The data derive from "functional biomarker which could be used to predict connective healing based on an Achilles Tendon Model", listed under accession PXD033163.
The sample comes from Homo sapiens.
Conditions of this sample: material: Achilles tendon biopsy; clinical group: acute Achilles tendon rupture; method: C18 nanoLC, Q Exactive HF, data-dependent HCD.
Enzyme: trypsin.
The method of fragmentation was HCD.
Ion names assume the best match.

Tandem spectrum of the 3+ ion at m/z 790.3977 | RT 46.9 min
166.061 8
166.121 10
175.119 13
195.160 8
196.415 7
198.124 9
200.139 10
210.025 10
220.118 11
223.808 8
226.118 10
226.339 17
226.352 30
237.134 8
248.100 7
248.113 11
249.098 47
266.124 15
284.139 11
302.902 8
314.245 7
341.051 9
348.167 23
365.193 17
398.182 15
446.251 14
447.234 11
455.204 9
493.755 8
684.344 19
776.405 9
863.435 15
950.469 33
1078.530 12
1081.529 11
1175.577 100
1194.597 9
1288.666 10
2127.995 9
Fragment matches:
- 175.119: y1 +R
- 776.405: y6
- 863.435: y7 +S
- 950.469: y8 +S
- 1078.530: y9 +Q
- 1175.577: y10 +P
- 1288.666: y11 +L
- 266.124: b2 +QH
- 365.193: b3 +V
- 684.344: b6 +VYG
- 1081.529: b9 +PWN
- 1194.597: b10 +L
- 248.113: b2-18
- 249.098: b2-17
- 348.167: b3-17
- 446.251: b4-18
- 447.234: b4-17
- 198.124: internal PQ-28
- 226.118: internal PQ
- 237.134: internal HV
- 284.139: internal PW
- 398.182: internal PWN
- 455.204: internal GPWN
Putative peptide: QHVVYGPWNLPQSSYSHLTR
Est. probability: 0.99
Precursor mass error: +0.0 ppm; Cleavages seen: 10 of 19; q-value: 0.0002; Protein match: Extracellular matrix protein 1 (ECM1, Q16610); Species: Homo sapiens